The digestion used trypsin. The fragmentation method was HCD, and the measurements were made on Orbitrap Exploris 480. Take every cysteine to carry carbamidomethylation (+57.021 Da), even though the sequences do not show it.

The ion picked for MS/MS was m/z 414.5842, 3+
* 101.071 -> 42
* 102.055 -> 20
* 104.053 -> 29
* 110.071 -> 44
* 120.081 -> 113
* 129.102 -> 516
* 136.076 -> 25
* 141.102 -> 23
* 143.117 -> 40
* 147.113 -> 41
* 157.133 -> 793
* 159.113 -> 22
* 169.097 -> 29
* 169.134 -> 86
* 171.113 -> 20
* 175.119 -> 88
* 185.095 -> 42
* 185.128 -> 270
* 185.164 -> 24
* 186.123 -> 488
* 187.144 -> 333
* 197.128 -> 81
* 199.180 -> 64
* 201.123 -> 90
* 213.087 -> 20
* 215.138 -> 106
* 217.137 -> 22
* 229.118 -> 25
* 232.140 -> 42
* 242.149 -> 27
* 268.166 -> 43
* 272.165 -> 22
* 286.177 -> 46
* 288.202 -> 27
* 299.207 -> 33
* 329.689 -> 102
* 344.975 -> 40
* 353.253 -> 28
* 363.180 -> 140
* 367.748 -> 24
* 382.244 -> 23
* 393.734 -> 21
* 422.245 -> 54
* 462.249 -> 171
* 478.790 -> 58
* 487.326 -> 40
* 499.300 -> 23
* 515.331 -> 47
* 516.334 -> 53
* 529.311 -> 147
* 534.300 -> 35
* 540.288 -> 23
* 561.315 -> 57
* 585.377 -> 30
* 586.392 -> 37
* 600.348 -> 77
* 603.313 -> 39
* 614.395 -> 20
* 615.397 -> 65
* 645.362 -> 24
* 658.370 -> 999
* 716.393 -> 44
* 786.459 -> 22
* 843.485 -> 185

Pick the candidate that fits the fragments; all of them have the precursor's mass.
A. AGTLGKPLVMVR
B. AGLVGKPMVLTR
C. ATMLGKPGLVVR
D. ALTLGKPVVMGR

D: ALTLGKPVVMGR.

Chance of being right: 99%
Peak annotations:
658.37	y(6)
157.13	a(2)
186.12	int GK
187.14	int LT-28
185.13	b(2)
843.49	y(8)
462.25	y(4)
529.31	y(10)^2
363.18	y(3)
215.14	int LT
329.69	y(6)^2
175.12	y(1)
169.13	int PV-28
197.13	int PV
478.79	y(9)^2
561.32	y(5)
422.25	y(8)^2
286.18	b(3)
268.17	b(3)-18
232.14	y(2)
143.12	int LG-28
299.21	int LGK
104.05	imm. M
382.24	int GKPV
786.46	y(7)
393.73	y(7)^2
171.11	int LG